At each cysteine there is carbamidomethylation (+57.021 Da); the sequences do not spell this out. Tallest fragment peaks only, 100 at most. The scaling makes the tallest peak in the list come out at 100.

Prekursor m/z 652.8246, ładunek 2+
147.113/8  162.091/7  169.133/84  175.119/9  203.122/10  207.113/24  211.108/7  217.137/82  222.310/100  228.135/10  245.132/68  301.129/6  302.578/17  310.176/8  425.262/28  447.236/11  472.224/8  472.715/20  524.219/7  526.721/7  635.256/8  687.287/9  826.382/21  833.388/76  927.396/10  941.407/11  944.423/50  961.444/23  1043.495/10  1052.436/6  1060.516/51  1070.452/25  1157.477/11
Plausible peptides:
* LMVQGSQNHYK	99%
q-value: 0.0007 | Neutral mass: 1303.635 Da | Order not shown by the fragments: L1-M2, G5-N8
Fragment ions:
y1	147.113
y2	310.176
y3	447.236
y7	833.388
y8	961.444
y9	1060.516
b2	245.132
y8-NH3	944.423
y8-H2O^2	472.224
y8-NH3^2	472.715
y9-NH3	1043.495
a2	217.137
internal VQ	228.135
internal HY	301.129

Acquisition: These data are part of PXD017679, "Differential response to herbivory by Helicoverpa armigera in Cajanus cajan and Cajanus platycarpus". Source species: Cajanus cajan. Leaf proteomes of pod borer susceptible Cajanus cajan and resistant wild relative Cajanus platycarpus are compared after Helicoverpa armigera herbivory. The design likely includes control and herbivore-fed leaves at time points such as 96 h. The sample: material: leaf. Digestion: trypsin. The instrument was Q Exactive HF.